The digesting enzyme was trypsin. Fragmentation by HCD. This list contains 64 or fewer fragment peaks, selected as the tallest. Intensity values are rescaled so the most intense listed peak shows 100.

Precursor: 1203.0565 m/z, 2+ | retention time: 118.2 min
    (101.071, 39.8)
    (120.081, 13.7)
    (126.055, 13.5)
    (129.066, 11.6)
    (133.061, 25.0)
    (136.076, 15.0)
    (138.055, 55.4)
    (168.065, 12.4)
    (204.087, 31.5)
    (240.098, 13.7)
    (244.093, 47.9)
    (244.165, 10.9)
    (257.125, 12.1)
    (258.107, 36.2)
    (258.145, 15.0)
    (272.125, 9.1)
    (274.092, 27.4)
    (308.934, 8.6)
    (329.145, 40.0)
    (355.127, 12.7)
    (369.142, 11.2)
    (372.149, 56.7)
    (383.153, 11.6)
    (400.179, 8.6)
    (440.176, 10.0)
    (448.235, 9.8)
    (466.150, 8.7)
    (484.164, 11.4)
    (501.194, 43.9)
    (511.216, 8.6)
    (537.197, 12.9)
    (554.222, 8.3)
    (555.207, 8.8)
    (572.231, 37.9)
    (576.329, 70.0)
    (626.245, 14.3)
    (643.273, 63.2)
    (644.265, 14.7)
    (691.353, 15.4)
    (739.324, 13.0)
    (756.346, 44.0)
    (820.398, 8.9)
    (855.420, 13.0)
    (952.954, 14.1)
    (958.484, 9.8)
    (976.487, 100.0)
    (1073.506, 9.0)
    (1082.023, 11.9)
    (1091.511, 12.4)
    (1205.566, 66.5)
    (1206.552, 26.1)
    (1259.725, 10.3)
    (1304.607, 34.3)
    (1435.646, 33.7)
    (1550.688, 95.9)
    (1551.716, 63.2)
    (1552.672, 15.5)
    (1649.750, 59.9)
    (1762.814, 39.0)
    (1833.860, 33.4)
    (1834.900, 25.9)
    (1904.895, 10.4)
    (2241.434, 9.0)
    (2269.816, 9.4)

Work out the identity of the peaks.
imm Q (101.071) | internal QE-H2O (240.098) | b2 (244.093) | internal QQ (257.125) | internal QE (258.107) | internal EAA (272.125) | internal QEA (329.145) | b3-NH3 (355.127) | b3 (372.149) | internal QEAA (400.179) | b4-NH3 (484.164) | b4 (501.194) | b5-H2O (554.222) | b5-NH3 (555.207) | b5 (572.231) | y4 (576.329) | b6-NH3 (626.245) | b6 (643.273) | y5 (691.353) | b7-NH3 (739.324) | b7 (756.346) | y6 (820.398) | b8 (855.420) | y17 2+ (952.954) | y8-H2O (958.484) | y8 (976.487) | y9-H2O (1073.506) | y9 (1091.511) | y10 (1205.566) | y11 (1304.607) | y12 (1435.646) | y13 (1550.688) | y14 (1649.750) | y15 (1762.814) | y16 (1833.860) | y17 (1904.895)

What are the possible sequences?
DQQEAALVDMVNDGVEDLRC(+57.02)K
Match confidence: almost certain, 99%
Also possible: none in contention

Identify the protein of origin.
Glutathione S-transferase P (GSTP1, P09211, Homo sapiens), residues 83 to 103.

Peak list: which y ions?
y4, y5, y6, y8, y9, y10, y11, y12, y13, y14, y15, y16 and y17.

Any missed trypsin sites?
1 left uncut: after R19.

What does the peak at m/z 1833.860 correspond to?
The signal at m/z 1833.860 corresponds to y16, namely the last 16 residues (ALVDMVNDGVEDLRCK), charge 1+.